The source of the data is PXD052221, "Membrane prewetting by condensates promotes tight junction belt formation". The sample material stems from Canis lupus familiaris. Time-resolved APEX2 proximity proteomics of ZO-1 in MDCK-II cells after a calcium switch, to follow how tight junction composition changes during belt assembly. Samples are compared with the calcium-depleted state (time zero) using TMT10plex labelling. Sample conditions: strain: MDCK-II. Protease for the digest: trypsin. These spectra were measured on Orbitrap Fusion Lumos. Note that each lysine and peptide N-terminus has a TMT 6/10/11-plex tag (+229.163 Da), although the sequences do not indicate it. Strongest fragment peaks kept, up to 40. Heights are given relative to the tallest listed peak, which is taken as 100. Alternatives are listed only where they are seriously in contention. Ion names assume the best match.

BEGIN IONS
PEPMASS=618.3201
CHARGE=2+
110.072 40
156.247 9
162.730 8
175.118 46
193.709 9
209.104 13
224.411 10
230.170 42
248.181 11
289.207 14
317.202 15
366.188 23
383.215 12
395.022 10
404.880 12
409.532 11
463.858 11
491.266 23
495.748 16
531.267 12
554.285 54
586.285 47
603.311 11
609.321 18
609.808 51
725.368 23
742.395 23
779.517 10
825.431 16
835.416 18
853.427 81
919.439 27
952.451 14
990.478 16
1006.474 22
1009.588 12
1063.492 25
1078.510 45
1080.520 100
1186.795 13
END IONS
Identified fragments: 175.118 y1 +R; 383.215 y3 +HA; 919.439 y8; 317.202 b1 +S; 491.266 b3 +SS; 725.368 b5 +FS; 853.427 b6 +Q; 990.478 b7 +H; 495.748 b7^2; 531.267 b8^2 +A; 366.188 y3-17; 835.416 b6-18; 289.207 a1; 825.431 a6; 609.321 p-18^2; 609.808 p-17^2; 209.104 internal HA; 110.072 immonium H; 230.170 cleaved tag
Sequence: SSSFSQHAR (95%)
PTMs: only the fixed ones; Monoisotopic mass: 1234.6257 Da; Precursor error: -0.1 ppm; Matched intensity: 52%; Protein: Prelamin-A/C (LMNA, A0A8C0TCD0); Residues the ladder does not order: F4-S5